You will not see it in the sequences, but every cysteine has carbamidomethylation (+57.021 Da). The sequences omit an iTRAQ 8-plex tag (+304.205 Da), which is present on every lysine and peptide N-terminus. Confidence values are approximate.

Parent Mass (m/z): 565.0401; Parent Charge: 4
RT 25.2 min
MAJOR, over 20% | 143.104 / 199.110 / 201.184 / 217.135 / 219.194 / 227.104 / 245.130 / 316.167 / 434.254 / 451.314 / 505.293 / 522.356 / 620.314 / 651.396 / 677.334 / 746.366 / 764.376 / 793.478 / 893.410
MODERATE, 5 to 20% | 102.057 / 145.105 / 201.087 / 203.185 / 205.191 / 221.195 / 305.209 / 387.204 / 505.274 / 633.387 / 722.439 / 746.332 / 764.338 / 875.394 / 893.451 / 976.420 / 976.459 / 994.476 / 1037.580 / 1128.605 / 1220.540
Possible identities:
1. EADGSETPEPFAAEAK - 99%
Mods: only the fixed ones; Calculated monoisotopic mass: 2256.1371 Da; Precursor mass error: -2.6 ppm; Explained intensity: 76%; Bond coverage: 13 of 15; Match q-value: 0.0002; Organism: Felis catus; Precursor neutral mass: 2256.131 Da
Peak annotations: y1 at 451.314, y2 at 522.356, y3 at 651.396, y4 at 722.439, y5 at 793.478, y7 at 1037.580, b1 at 434.254, b2 at 505.293, b3 at 620.314, b4 at 677.334, b5 at 764.376, b6 at 893.410, b7 at 994.476, b9 at 1220.540, y3-H2O at 633.387, b5-H2O at 746.366, b6-H2O at 875.394, b7-H2O at 976.459, internal AE at 201.087, internal PF-CO at 217.135, internal PE at 227.104, internal PF at 245.130, internal PFA at 316.167, internal PFAA at 387.204, whole tag at 305.209

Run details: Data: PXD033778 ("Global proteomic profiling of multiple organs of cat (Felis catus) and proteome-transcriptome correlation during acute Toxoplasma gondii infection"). Organism(s): Felis catus. Experimental condition: time: 7 days post-infection. Protein cleavage by trypsin. Acquired on TripleTOF 5600.